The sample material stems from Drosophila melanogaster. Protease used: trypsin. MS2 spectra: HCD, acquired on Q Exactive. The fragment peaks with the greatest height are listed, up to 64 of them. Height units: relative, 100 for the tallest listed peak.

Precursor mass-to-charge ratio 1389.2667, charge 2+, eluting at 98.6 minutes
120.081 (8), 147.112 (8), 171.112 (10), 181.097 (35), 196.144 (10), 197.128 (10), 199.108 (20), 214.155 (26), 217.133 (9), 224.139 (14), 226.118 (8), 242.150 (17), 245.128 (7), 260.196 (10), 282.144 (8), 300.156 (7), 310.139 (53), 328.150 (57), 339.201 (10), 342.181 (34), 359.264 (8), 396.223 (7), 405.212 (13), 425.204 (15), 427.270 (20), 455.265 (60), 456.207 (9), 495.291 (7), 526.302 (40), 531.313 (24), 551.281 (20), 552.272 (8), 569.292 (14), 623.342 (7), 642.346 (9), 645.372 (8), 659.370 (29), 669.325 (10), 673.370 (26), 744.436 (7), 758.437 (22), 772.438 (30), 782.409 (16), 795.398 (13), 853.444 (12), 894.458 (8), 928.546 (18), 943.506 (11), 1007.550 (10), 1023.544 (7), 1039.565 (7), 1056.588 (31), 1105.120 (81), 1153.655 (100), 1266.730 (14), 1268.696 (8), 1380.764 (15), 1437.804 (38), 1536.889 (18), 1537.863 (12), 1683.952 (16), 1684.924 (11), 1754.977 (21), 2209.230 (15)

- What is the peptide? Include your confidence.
  QLPTEPPFIAFVGNLPQGLVQGDVIK (prob. 99%)

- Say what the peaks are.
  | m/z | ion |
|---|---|
| 147.112 | y1 |
| 260.196 | y2 |
| 359.264 | y3 |
| 531.313 | y5 |
| 659.370 | y6 |
| 758.437 | y7 |
| 928.546 | y9 |
| 1153.655 | y11 |
| 1266.730 | y12 |
| 1437.804 | y14 |
| 1683.952 | y16 |
| 1754.977 | y17 |
| 2209.230 | y21 |
| 1105.120 | y21(2+) |
| 1268.696 | y24(2+) |
| 242.150 | b2 |
| 339.201 | b3 |
| 569.292 | b5 |
| 1023.544 | b9 |
| 642.346 | y6-17 |
| 1039.565 | y10-17 |
| 224.139 | b2-18 |
| 551.281 | b5-18 |
| 214.155 | a2 |
| 171.112 | internal-GL |
| 181.097 | internal-PT-18 |
| 199.108 | internal-PT |
| 217.133 | internal-PF-28 |
| 226.118 | internal-PQ |
| 245.128 | internal-PF |
| 310.139 | internal-PTE-18 |
| 328.150 | internal-PTE |
| 342.181 | internal-PPF |
| 396.223 | internal-LPQG |
| 425.204 | internal-PTEP |
| 455.265 | internal-PPFI |
| 495.291 | internal-PQGLV |
| 526.302 | internal-PPFIA |
| 669.325 | internal-PTEPPF |
| 673.370 | internal-PPFIAF |
| 120.081 | imm(F) |

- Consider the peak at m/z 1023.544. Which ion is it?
  m/z 1023.544 = b9; the first 9 residues (QLPTEPPFI), charge 1+.

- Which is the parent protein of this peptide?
  Eukaryotic translation initiation factor 4H (eIF4H1, X2JC79), residues 22 to 47 (shared; other genes: 2).

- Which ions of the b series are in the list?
  b2, b3, b5 and b9.